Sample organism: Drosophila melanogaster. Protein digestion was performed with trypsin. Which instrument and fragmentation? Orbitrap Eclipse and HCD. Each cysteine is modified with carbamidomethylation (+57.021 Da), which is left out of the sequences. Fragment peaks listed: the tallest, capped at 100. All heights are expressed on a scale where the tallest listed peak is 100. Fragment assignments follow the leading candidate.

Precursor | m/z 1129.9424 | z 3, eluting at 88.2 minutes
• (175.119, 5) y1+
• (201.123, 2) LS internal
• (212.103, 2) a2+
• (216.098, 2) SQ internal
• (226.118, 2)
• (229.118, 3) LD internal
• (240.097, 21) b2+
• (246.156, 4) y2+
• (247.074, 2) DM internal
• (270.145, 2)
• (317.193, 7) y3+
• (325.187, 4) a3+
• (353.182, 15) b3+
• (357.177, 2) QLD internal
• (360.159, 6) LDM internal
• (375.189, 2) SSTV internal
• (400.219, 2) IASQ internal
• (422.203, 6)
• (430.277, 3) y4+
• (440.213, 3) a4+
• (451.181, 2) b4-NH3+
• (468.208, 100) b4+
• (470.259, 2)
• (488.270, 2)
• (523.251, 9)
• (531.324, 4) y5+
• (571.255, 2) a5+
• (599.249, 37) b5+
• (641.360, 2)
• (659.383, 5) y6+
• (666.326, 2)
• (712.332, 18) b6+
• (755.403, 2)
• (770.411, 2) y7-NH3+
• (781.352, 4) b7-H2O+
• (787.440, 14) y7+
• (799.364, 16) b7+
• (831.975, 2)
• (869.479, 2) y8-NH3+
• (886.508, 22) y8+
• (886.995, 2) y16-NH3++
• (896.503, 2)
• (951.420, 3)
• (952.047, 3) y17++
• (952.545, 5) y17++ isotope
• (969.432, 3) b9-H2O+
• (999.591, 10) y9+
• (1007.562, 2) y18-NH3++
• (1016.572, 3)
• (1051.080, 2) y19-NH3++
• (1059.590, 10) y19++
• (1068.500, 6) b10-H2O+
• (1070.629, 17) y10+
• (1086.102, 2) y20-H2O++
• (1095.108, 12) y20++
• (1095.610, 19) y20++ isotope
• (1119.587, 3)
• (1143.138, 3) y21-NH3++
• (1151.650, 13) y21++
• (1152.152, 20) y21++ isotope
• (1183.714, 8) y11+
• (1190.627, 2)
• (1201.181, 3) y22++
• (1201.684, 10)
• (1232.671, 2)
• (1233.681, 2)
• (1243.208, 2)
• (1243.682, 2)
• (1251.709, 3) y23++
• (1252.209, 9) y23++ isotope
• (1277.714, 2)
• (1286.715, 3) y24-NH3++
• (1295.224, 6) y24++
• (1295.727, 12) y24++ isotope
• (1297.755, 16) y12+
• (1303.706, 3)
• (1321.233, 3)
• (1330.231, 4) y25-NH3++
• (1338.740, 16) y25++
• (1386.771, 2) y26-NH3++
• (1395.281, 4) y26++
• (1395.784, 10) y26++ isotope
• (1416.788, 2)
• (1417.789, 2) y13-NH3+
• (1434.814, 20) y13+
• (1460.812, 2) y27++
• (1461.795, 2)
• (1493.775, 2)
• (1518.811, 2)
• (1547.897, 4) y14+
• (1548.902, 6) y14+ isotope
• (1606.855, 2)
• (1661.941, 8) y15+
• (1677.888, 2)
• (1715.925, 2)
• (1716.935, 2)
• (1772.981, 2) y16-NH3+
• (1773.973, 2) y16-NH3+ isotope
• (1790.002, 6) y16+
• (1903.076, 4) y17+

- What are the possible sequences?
  (-17.03)-QQLDMLSSTVIASQLQNLHNLAIVQQTLAAR, 99%

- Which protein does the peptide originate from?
  Protein cup (cup, Q9VMA3), residues 906 to 936.

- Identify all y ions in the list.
  y1, y2, y3, y4, y5, y6, y7, y8, y9, y10, y11, y12, y13, y14, y15, y16, y17, y19, y20, y21, y22, y23, y24, y25, y26 and y27.

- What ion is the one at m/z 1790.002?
  The m/z 1790.002 peak is y16+, meaning the last 16 residues (QNLHNLAIVQQTLAAR), charge 1+.

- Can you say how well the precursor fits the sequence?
  The calculated value is m/z 1129.9400, and the resulting error is +2.2 ppm.